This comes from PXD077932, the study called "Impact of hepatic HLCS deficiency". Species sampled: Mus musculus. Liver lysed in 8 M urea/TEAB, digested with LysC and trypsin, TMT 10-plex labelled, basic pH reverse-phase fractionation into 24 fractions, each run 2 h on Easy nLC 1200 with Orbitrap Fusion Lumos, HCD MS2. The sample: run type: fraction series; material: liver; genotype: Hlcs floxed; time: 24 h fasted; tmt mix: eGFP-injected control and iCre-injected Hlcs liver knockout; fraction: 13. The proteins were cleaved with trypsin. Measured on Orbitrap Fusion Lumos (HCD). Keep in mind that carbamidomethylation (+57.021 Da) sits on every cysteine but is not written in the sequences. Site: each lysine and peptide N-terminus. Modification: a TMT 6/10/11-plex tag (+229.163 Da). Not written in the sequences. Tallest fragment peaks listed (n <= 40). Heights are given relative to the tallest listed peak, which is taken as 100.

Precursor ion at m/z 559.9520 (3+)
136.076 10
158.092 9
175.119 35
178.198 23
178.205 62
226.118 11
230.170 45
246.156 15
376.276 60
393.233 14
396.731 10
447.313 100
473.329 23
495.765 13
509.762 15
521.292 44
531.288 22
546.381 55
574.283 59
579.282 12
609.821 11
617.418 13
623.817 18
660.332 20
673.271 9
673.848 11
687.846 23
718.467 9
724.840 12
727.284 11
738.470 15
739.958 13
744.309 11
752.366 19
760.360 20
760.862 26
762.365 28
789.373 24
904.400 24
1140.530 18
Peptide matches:
1) YQPRDEEVQER (99%)
Elemental formula: C68[13C]4H113N20[15N]O25 | Theoretical neutral mass: 1676.8321 Da | Backbone bonds with an ion: 9 of 10 | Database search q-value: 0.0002 | Neutral mass: 1676.834 Da | Order not fixed by the main ion series: P3-R4
Fragment ions: 136.076 (imm(Y)), 158.092 (y1-NH3), 175.119 (y1), 230.170 (whole tag), 393.233 (b1), 509.762 (b6++), 521.292 (b2), 531.288 (y4), 574.283 (b7++), 579.282 (y9++), 623.817 (b8++), 660.332 (y5), 687.846 (b9++), 752.366 (b10++), 789.373 (y6), 904.400 (y7), 1140.530 (y9-NH3)